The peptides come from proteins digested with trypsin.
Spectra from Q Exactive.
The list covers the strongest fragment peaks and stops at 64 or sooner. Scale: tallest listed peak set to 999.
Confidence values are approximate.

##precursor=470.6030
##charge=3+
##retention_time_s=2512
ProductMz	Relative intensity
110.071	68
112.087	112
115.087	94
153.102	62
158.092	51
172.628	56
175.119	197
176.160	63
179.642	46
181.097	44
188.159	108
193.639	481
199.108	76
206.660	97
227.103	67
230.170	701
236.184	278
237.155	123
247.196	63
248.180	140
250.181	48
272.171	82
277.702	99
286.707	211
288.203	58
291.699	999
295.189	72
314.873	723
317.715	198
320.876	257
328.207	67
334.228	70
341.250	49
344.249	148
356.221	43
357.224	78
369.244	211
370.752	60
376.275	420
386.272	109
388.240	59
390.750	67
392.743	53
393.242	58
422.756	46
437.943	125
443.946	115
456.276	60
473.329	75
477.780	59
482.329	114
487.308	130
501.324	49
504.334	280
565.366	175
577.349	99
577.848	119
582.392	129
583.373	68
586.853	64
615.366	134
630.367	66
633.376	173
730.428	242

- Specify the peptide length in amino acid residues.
  Number of residues: 7.

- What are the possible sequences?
  (tmt)-RLT(ph)PEQK(tmt) (99%)

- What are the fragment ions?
  376.275 = y1 | 504.334 = y2 | 633.376 = y3 | 730.428 = y4 | 386.272 = b1 | 193.639 = b1 2+ | 250.181 = b2 2+ | 487.308 = y2-NH3 | 615.366 = y3-H2O | 482.329 = b2-NH3 | 582.392 = b3-H3PO4 | 291.699 = b3-H3PO4 2+ | 437.943 = precursor-H3PO4 3+ | 112.087 = imm(R-NH3) | 230.170 = intact tag

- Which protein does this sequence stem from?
  Protein Shroom3 (SHROOM3, Q8TF72), residues 1010 to 1016.